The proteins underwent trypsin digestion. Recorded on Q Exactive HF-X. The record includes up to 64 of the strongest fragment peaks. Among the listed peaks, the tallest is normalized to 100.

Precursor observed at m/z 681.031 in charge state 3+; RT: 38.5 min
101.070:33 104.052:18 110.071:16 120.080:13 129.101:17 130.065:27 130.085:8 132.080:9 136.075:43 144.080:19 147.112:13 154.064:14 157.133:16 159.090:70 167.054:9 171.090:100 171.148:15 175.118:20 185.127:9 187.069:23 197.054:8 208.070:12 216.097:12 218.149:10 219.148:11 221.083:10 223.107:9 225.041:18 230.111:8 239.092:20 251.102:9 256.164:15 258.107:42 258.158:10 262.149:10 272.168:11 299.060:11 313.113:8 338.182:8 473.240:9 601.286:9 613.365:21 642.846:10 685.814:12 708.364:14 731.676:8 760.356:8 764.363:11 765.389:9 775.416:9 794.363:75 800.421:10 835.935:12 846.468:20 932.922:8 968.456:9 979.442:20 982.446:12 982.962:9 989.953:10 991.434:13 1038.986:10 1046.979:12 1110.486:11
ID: ADAIAAIMTQEQGKPVAQAK
Conf.: strong, 90%
Competing matches: none in contention
Modified residues: none | Formula: C87H149N25O29S | Backbone bonds with an ion: 9 of 19
Peak labels: 147.112 y1+, 218.149 y2+, 613.365 y6+, 642.846 y12++, 708.364 y13++, 800.421 y15++, 835.935 y16++, 187.069 b2+, 258.107 b3+, 129.101 y1-H2O+, 130.085 y1-NH3+, 230.111 a3+, 101.070 immonium Q, 104.052 immonium M